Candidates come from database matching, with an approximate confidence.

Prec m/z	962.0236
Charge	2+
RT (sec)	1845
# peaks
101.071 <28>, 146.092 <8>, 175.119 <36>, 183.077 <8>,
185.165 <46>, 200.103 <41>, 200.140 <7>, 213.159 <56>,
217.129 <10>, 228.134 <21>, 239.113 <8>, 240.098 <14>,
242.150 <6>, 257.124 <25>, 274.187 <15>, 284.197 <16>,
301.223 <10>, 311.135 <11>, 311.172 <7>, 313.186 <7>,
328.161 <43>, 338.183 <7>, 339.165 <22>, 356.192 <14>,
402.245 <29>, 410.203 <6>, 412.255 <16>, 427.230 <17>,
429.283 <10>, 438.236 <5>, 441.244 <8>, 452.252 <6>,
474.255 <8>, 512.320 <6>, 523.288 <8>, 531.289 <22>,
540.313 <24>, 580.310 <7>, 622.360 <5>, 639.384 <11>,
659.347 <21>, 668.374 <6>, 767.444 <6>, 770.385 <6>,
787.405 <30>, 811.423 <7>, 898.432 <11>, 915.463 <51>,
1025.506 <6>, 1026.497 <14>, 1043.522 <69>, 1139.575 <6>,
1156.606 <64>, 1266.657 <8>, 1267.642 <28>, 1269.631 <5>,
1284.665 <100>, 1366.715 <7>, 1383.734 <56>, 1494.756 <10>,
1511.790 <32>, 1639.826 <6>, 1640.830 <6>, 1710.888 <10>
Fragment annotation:
175.119  y1
274.187  y2
402.245  y3
531.289  y4
659.347  y5
787.405  y6
915.463  y7
1043.522  y8
1156.606  y9
1284.665  y10
1383.734  y11
1511.790  y12
1710.888  y14
213.159  b2
284.197  b3
412.255  b4
540.313  b5
639.384  b6
767.444  b7
770.385  y6-NH3
898.432  y7-NH3
1025.506  y8-H2O
1026.497  y8-NH3
1139.575  y9-NH3
1266.657  y10-H2O
1267.642  y10-NH3
1366.715  y11-NH3
1494.756  y12-NH3
811.423  y13-H2O++
523.288  b5-NH3
622.360  b6-NH3
185.165  a2
512.320  a5
200.103  internal AQ
200.140  internal QV-CO
228.134  internal QV
242.150  internal QL
257.124  internal QQ
313.186  internal IAQ
328.161  internal AQQ
356.192  internal QQV
427.230  internal AQQV
441.244  internal IAQQ
101.071  Imm-Q
Possible sequences:
1. VIAQQVQLQQQQEQVR	0.99
Modifications: none
Share of listed intensity explained: 86%
Protein's organism: Homo sapiens
Observed mass: 1922.033 Da

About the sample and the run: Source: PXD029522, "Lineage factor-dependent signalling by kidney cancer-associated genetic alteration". Derived from Homo sapiens. Sample conditions: material: cells; health: clear cell renal cell carcinoma; treatment: anti-PAX8 pull-down. Protein cleavage by trypsin. Fragmentation was carried out by HCD, with Q Exactive as the instrument.